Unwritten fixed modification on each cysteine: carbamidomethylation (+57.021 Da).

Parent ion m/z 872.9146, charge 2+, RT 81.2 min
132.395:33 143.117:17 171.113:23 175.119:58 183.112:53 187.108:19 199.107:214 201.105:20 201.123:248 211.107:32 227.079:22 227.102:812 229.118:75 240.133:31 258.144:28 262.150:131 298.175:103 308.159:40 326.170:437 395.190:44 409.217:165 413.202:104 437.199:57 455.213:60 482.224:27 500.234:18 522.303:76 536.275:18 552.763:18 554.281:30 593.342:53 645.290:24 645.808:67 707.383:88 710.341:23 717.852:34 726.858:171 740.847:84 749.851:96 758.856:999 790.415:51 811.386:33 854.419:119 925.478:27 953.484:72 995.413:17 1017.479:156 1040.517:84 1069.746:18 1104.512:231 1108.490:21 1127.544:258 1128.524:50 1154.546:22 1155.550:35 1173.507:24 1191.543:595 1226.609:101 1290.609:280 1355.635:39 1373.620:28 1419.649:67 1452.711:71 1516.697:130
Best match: EVPEVSSYM[+15.9949]NALFSR
Confidence in the match: 99%
Mods: oxidation on M9; Chemical formula: C76H117N19O26S; Theoretical neutral mass: 1743.8138 Da; Share of listed intensity explained: 89%; Backbone bonds with an ion: 13 of 14; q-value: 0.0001; Protein: GST N-terminal domain-containing protein (AXG93_2884s1010, A0A176WL13); Position in protein: 251-265; Species: Marchantia polymorpha; Measured neutral mass: 1743.815 Da
Ions assigned:
* 758.856 = y13++
* 227.102 = int. PE
* 1191.543 = y10
* 326.170 = b3
* 1290.609 = y11
* 1127.544 = y10-CH4SO
* 201.123 = a2
* 1104.512 = y9
* 199.107 = int. PE-CO
* 726.858 = y13-CH4SO++
* 409.217 = y3
* 1017.479 = y8
* 262.150 = y2
* 1516.697 = y13
* 854.419 = y7
* 413.202 = int. PEVS
* 298.175 = a3
* 1226.609 = y11-CH4SO
* 749.851 = y13-H2O++
* 707.383 = y6
* 1040.517 = y9-CH4SO
* 522.303 = y4
* 229.118 = b2
* 953.484 = y8-CH4SO
* 1452.711 = y13-CH4SO
* 1419.649 = y12
* 645.808 = y11++
* 455.213 = b4
* 175.119 = y1
* 437.199 = b4-H2O
* 593.342 = y5
* 790.415 = y7-CH4SO
* 308.159 = b3-H2O
* 211.107 = b2-H2O
* 554.281 = b5
* 187.108 = int. VS
* 536.275 = b5-H2O
* 500.234 = y8-H2O++
* 552.763 = y9++

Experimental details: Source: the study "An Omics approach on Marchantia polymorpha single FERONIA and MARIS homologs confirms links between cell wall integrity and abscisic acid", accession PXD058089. This sample is of Marchantia polymorpha origin. Sample conditions: run type: fraction series; material: thallus with rhizoids; pooled conditions: Tak-1, Tak-2, Mpfer-1, Mpmri-1; extract: strong cation exchange fractionation; fraction: SCX fraction 6. Cleavage enzyme: trypsin. Spectra were recorded on Q Exactive Plus using HCD fragmentation.